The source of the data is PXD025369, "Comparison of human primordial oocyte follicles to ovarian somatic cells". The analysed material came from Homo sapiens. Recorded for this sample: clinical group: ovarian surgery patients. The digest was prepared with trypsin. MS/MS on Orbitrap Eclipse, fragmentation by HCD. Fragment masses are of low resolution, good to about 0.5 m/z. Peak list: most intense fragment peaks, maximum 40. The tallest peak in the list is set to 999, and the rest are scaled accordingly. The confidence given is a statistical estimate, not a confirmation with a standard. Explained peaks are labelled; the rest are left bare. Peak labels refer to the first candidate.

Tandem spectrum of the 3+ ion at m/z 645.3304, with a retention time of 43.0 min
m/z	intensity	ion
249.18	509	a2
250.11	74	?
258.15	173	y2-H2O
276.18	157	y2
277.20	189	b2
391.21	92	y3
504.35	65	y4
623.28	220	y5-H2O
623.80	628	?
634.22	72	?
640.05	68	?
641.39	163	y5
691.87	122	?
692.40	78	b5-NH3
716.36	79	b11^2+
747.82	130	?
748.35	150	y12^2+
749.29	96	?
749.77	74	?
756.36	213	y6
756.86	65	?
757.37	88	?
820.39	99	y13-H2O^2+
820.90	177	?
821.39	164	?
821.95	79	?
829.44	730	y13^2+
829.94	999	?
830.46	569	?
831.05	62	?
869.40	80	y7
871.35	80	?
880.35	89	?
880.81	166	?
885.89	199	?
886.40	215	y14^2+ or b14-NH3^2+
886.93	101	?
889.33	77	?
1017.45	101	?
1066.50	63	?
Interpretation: YLYLRNNQIDHIDEK
Confidence: very high
Mods: none | Precursor error: -0.0 ppm | Share of listed intensity explained: 43% | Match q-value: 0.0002 | From protein: Lumican (LUM, P51884) | Protein positions: 70-84 | Precursor neutral mass: 1932.969 Da